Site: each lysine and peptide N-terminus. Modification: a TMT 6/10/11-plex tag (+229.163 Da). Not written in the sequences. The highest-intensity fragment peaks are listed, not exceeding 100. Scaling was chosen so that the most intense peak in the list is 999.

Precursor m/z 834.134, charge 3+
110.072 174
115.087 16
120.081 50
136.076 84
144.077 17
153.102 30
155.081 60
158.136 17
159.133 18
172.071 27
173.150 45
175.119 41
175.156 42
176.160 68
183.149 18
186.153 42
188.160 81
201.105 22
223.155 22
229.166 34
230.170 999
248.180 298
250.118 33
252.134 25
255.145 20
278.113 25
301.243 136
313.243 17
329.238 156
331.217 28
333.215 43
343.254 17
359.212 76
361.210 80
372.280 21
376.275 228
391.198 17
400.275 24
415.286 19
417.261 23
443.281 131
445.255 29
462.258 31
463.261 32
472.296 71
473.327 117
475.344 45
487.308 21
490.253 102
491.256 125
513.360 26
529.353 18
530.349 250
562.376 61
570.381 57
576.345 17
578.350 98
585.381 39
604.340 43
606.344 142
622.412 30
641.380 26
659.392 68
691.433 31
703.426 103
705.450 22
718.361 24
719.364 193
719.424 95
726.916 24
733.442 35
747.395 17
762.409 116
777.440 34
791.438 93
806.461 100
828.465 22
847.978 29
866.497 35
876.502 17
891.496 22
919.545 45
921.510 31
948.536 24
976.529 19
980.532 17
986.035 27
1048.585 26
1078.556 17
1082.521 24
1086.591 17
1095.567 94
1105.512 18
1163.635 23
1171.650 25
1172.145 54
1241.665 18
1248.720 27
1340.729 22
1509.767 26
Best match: VNYIFNDKEIFEGPK
Confidence: firm
Elemental formula: C109[13C]12H185N22[15N]3O31 | Share of listed intensity explained: 53% | Bond coverage: 14 of 14 | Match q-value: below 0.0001 | Source protein: Myomesin-1 (MYOM1, A0A9L0SLX0) | Protein's organism: Equus caballus | Measured neutral mass: 2499.380 Da | Residues whose order the peaks leave open: none
Peaks accounted for: 230.170: intact tag | 530.349: y3 | 376.275: y1 | 329.238: b1 | 606.344: b3 | 301.243: a1 | 443.281: b2 | 473.327: y2 | 703.426: y8²⁺ | 806.461: y5 | 578.350: a3 | 719.424: b4 | 1095.567: b7 | 791.438: b9²⁺ | 136.076: immonium Y | 659.392: y4 | 120.081: immonium F | 919.545: y6 | 866.497: b5 | 691.433: a4 | 921.510: b11²⁺ | 847.978: b10²⁺ | 986.035: b12²⁺ | 641.380: y4-H2O | 1048.585: y7 | 726.916: b8²⁺ | 828.465: precursor-NH3³⁺ | 891.496: y11²⁺ | 415.286: a2 | 391.198: int. NYI | 1086.591: y14²⁺ | 980.532: b6

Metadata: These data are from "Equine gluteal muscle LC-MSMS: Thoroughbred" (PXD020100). Sample from Equus caballus. Experimental condition: strain: Thoroughbred; material: gluteus medius muscle; mixed groups: 5 RER-susceptible and 5 control horses in one TMT11 multiplex. The protease here was trypsin. Instrument of acquisition: Q Exactive HF.